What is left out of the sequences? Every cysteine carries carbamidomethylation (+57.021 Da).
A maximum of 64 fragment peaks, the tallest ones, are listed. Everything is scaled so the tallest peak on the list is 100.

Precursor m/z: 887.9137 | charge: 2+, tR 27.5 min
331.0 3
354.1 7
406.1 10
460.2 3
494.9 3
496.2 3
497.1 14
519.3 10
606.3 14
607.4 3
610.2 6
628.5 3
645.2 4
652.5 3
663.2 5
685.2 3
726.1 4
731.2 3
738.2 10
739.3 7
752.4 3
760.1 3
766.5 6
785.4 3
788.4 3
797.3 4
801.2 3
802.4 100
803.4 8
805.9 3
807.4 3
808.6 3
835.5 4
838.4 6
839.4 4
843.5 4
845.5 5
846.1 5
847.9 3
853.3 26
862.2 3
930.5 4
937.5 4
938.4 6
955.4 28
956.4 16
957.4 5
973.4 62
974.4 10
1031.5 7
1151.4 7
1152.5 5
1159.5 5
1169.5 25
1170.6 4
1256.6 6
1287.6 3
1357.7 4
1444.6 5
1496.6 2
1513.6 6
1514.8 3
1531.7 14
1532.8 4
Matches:
- GQSQSQQTQPVSTSSPQ [0.99]
PTMs: none; Elemental formula: C70H115N23O31; Mass error: -0.0 ppm; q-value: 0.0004; Neutral mass: 1773.813 Da; Peptide ends: one end was not made by the enzyme; Residues the ladder does not order: G1-S5, P10-V11, P16-Q17
Peak labels: 519.3 (y5), 606.3 (y6), 802.4 (y8), 930.5 (y9), 1031.5 (y10), 1159.5 (y11), 1287.6 (y12), 845.5 (b8), 973.4 (b9), 1169.5 (b11), 1256.6 (b12), 1357.7 (b13), 1444.6 (b14), 1531.7 (b15), 785.4 (y8-NH3), 955.4 (b9-H2O), 1513.6 (b15-H2O), 460.2 (a5), 607.4 (y6 M+1), 803.4 (y8 M+1), 974.4 (b9 M+1), 1170.6 (b11 M+1), 1532.8 (b15 M+1)

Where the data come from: The study's record names Mesomycoplasma hyopneumoniae 232 and Mycoplasma feriruminatoris. Whole-proteome label-free shotgun comparison of a slow-growing mycoplasma (M. hyopneumoniae) and a fast-growing one (M. feriruminatoris) to study proteome features linked to growth rate. Cells of each species were grown in their own medium, lysed with urea or SDS buffer, with two biological replicates per condition and species. Sample details: strain: 232; material: cells; medium: Hayflick medium without glucose with 0.5% sodium pyruvate; time: 48 h growth. Digestion enzyme: trypsin. Fragmentation by CID; spectra measured on LTQ Orbitrap Velos. The fragment scans are low resolution (about ±0.5 m/z).